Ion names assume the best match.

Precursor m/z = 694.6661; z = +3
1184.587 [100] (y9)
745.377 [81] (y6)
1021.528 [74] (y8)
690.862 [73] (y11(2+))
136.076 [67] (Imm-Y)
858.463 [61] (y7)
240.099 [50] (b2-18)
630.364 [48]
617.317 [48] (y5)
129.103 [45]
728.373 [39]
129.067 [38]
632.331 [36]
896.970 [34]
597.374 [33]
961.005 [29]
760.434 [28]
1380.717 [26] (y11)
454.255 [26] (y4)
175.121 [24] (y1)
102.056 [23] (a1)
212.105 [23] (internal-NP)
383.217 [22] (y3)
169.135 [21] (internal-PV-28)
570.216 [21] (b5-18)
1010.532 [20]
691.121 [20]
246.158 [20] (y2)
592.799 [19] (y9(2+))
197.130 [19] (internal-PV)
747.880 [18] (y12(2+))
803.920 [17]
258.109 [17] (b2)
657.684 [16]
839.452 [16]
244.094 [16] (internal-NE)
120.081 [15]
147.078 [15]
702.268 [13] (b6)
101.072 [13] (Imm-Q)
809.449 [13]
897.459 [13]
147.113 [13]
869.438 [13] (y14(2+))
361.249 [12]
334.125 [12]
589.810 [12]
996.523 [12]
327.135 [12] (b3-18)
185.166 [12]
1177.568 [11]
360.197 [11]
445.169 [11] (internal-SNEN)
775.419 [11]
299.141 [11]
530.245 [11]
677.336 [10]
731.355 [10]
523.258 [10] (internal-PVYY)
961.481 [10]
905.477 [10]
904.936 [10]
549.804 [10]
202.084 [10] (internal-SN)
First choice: EQSNENPVYYIQYAHAR
Probability: 99%
Competing matches: none in contention
Formula: C92H132N26O30; Calculated monoisotopic mass: 2080.9603 Da; Precursor error: +7.8 ppm; Intensity explained: 58%; Cleavages seen: 13 of 16; Source protein: Arginine--tRNA ligase (argS, A0A1M6KBN1); Residues: 431-447; Stretches of unproven order: E1-Q2, N4-E5, P7-V8

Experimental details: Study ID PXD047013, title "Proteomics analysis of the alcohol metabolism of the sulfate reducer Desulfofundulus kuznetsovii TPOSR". This one is from Desulfofundulus sp. TPOSR. The sample: strain: TPOSR (DSM 110707); genome: GCF_011393055.1; material: cells; treatment: lactate (20 mM) as electron donor; time: mid-exponential phase. enzyme=trypsin. Acquisition details: instrument Orbitrap Exploris 480, fragmentation HCD.